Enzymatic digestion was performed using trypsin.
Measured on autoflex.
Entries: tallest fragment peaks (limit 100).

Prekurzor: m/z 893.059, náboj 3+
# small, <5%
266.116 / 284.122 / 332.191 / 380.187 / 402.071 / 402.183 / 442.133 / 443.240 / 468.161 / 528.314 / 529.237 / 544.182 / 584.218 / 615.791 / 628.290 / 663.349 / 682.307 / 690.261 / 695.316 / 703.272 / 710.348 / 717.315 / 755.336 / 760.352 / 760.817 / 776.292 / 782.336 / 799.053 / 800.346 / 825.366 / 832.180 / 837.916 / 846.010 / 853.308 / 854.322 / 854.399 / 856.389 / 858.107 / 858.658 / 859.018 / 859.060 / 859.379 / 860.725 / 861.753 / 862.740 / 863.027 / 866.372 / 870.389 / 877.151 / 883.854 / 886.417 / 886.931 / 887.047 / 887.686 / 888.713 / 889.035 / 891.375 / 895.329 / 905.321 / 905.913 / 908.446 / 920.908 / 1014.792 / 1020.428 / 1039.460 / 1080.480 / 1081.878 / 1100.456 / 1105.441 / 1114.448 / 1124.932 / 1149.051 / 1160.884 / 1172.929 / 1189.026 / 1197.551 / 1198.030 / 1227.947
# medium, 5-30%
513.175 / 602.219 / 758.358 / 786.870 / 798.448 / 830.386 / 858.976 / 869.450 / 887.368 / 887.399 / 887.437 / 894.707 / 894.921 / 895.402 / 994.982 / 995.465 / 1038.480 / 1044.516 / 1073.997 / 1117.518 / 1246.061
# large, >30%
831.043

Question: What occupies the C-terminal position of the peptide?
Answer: K = lysine.

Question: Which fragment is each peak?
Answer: b3-H2O (266.116), b3 (284.122), y3 (332.191), b5-H2O (513.175), y5 (528.314), b6-H2O (584.218), b6 (602.219), y11++ (615.791), y6 (695.316), y14++ (758.358), b8 (776.292), y7 (782.336), y15++ (786.870), y16++ (830.386), y24+++ (831.043), y8-NH3 (866.372), y17++ (886.931), p-H2O+++ (887.047), p-NH3+++ (887.399), b9 (905.321), y19++ (994.982), y9 (1020.428), y20++ (1038.480), y21++ (1073.997), b11 (1105.441), y22++ (1117.518), y23-NH3++ (1189.026), y23++ (1197.551), y24++ (1246.061)

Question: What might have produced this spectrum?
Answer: DAPC[Carbamidomethyl]SASSELSGPSTPLHTSS[Phospho]PVQGK (high, 85%) or DAPC[Carbamidomethyl]SASSELSGPSTPLHTS[Phospho]SPVQGK (very low, 10%)
The doubt is over which residue is modified.